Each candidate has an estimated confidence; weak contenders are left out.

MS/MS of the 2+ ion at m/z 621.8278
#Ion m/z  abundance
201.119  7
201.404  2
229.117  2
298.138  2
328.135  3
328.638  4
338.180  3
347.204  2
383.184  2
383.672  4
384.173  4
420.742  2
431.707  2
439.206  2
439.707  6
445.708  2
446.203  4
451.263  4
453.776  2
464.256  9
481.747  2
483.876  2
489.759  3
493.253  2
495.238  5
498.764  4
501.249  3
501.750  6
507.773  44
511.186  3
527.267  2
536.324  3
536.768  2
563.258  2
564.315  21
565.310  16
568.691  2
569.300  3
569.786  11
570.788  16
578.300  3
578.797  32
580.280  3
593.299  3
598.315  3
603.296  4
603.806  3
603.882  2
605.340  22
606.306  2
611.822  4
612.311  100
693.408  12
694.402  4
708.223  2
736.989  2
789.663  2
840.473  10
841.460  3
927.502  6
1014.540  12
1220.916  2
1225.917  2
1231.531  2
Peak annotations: {"338.18": "y(2) +YR", "451.26": "y(3) +I", "565.31": "y(4) +N", "693.41": "y(5) +K", "347.20": "y(5)^2", "840.47": "y(6) +F", "420.74": "y(6)^2", "927.50": "y(7) +S", "464.26": "y(7)^2", "1014.54": "y(8) +S", "507.77": "y(8)^2", "564.32": "y(9)^2 +I", "229.12": "b(2) +DI", "498.76": "y(8)-H2O^2", "298.14": "b(3)-H2O"}
Rank 1: DISSFKNIYR
How sure: 0.99
Theoretical neutral mass: 1241.6404 Da
Mass error: +0.5 ppm
Matched intensity: 33%
Cleavages seen: 8 of 9
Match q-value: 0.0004
Source protein: DCN1-like protein 5 (DCUN1D5, Q9BTE7)
Protein positions: 134-143
Organism: Homo sapiens
Order not shown by the fragments: Y9-R10

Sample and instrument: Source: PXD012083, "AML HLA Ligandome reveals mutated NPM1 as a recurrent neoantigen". Organism of origin: Homo sapiens. Digestion protocol: none (no protease). Precursors were fragmented using CID.